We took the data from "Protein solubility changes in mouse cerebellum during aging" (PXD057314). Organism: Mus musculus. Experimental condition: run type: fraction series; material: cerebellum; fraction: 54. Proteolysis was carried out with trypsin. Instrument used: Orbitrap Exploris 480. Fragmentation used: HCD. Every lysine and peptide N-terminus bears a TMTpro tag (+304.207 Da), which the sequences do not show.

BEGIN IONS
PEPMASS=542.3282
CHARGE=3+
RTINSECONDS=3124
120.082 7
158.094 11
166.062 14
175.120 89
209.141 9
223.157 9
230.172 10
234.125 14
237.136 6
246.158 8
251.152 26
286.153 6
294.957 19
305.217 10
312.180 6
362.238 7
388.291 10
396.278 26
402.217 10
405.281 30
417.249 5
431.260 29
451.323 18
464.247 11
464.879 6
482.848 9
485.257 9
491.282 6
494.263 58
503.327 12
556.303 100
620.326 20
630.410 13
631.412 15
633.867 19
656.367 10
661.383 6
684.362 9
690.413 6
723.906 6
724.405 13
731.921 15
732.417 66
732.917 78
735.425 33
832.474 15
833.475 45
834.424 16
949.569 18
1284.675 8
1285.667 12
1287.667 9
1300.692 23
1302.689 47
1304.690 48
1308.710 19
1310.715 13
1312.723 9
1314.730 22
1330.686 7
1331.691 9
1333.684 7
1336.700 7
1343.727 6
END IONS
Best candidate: GEEVDKLAR
Confidence: confident, 99%
Could also be: none close
Elemental formula: C58[13C]14H123N15[15N]4O22
Theoretical neutral mass: 1623.9441 Da
Precursor error: +11.5 ppm
Cleavages seen: 7 of 8
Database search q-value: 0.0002
Precursor neutral mass: 1623.963 Da
Residues whose order the peaks leave open: V4-D5
Matched peaks: 158.094 [y1-NH3], 175.120 [y1], 246.158 [y2], 305.217 [intact tag], 362.238 [b1], 396.278 [y4 2+], 491.282 [b2], 503.327 [y6 2+], 620.326 [b3], 633.867 [b6 2+], 690.413 [b7 2+], 834.424 [b5]